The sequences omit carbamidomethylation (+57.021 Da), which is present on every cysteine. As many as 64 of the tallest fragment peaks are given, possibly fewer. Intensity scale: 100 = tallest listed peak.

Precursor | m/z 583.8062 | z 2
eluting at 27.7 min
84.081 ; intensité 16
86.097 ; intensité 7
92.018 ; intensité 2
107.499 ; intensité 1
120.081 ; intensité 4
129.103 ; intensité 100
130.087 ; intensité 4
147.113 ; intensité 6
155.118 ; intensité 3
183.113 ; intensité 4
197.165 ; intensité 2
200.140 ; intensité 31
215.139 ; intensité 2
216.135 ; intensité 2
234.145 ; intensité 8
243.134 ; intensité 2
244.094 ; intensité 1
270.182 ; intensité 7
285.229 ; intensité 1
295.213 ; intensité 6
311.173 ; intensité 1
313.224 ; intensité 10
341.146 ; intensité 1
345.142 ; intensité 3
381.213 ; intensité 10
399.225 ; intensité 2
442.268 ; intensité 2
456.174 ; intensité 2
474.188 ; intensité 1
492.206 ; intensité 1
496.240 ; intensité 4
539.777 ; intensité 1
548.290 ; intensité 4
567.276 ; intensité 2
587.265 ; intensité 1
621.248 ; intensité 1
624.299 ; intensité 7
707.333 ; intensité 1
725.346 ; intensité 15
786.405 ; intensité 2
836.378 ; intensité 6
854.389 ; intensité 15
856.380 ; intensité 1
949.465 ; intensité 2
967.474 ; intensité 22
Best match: AKIETGADFSK
Reliability: confident
Mods: none | Error: -0.0 ppm | Backbone bonds with an ion: 10 of 10 | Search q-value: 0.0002 | Observed mass: 1165.598 Da
Explained peaks:
147.113	y1
234.145	y2
381.213	y3
496.240	y4
567.276	y5
624.299	y6
725.346	y7
854.389	y8
967.474	y9
548.290	y10++
200.140	b2
313.224	b3
442.268	b4
786.405	b8
129.103	y1-H2O
130.087	y1-NH3
216.135	y2-H2O
707.333	y7-H2O
836.378	y8-H2O
949.465	y9-H2O
539.777	y10-NH3++
183.113	b2-NH3
295.213	b3-H2O
285.229	a3
215.139	int. IE-CO
243.134	int. IE
244.094	int. GAD
345.142	int. TGAD
84.081	immonium K-NH3
86.097	immonium L/I
120.081	immonium F

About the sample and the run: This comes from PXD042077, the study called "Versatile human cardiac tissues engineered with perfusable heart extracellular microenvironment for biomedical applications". The biological source of the sample is Sus scrofa domesticus. Sample conditions: material: decellularized heart extracellular matrix hydrogel. Proteins were digested with trypsin. Fragment spectra were generated by HCD and measured on Q Exactive HF.